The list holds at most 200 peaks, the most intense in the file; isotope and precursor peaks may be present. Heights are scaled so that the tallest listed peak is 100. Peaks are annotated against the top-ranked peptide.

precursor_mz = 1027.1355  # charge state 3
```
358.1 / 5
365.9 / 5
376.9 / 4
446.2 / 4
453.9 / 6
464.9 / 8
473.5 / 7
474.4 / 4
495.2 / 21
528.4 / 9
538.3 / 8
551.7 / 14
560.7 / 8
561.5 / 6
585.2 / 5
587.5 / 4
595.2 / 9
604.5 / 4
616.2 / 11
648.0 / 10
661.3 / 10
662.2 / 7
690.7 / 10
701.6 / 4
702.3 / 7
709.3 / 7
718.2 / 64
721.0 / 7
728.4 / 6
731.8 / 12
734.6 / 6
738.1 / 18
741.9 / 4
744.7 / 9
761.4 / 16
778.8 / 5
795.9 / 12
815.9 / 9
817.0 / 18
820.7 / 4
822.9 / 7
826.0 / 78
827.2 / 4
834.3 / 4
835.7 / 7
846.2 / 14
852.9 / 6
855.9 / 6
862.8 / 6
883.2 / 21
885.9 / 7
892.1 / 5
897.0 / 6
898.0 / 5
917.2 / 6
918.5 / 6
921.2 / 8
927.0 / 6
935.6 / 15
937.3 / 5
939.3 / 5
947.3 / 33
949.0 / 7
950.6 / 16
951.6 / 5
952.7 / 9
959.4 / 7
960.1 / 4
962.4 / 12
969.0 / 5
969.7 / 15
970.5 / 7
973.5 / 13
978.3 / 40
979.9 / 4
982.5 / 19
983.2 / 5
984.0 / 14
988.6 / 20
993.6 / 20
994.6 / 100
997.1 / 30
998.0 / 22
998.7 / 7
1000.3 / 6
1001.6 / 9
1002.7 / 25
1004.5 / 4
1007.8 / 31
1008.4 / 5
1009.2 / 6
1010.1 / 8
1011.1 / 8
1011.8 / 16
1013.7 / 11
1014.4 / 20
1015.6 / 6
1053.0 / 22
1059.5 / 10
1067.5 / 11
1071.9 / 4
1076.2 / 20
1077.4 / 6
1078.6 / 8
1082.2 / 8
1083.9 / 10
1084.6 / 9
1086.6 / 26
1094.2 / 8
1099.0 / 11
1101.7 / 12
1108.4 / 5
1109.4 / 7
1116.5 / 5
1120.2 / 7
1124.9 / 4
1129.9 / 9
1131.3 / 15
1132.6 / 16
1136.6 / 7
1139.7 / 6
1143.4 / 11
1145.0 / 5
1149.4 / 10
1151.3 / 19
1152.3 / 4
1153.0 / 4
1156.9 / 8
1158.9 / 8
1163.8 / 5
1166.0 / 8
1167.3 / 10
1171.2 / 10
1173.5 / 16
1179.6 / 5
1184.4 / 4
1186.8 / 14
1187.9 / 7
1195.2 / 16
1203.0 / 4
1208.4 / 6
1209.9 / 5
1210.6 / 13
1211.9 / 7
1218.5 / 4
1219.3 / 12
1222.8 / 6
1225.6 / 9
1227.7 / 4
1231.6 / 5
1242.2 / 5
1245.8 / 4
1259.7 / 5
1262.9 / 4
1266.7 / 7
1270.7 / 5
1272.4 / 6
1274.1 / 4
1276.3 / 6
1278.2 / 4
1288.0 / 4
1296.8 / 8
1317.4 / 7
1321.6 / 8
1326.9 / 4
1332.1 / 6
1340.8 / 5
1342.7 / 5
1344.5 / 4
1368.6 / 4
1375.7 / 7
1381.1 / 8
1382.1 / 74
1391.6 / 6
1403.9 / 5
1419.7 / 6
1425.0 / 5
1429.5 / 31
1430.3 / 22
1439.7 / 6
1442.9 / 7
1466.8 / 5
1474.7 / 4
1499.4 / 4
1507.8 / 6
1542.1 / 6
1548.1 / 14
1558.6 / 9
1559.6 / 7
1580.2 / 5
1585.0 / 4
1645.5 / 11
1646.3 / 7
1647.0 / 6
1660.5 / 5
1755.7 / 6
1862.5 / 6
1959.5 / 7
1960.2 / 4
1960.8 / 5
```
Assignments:
- 1116.5: y9+
- 1429.5: y12+
- 1558.6: y13+
- 1645.5: y14+
- 528.4: b3+
- 1007.8: b7+
- 661.3: b10++
- 718.2: b11++
- 826.0: b13++
- 883.2: b14++
- 947.3: b15++
- 982.5: b16++
- 1195.2: b19++
- 1382.1: b22++
- 817.0: b13-H2O++
- 973.5: b16-H2O++
- 1210.6: b20-H3PO4++
- 761.4: b12++ or b5-NH3+
- 994.6: parent-H3PO4+++
- 1430.3: y12+ isotope
- 1559.6: y13+ isotope
Leading candidate: [+229.1629]-AVQHLQTISNLSENQAS[+79.9663]EEEDELGE (99%)
Error: -0.7 ppm | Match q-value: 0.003 | Cleavage: one end was not made by the enzyme | Stretches of unproven order: A1-Q3, H4-T7, I8-N10, S17-E19, E20-E22, L23-E25

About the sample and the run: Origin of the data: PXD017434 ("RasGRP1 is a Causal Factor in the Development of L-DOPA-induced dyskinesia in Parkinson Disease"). In terms of species, the sample is from Mus musculus. Experimental condition: material: striatum; treatment: L-DOPA; extract: phosphopeptide enrichment (Fe-NTA). The digestion used trypsin. Mass spectrometer Orbitrap Fusion, fragmentation CID. Expect fragment mass errors of up to 0.5 m/z.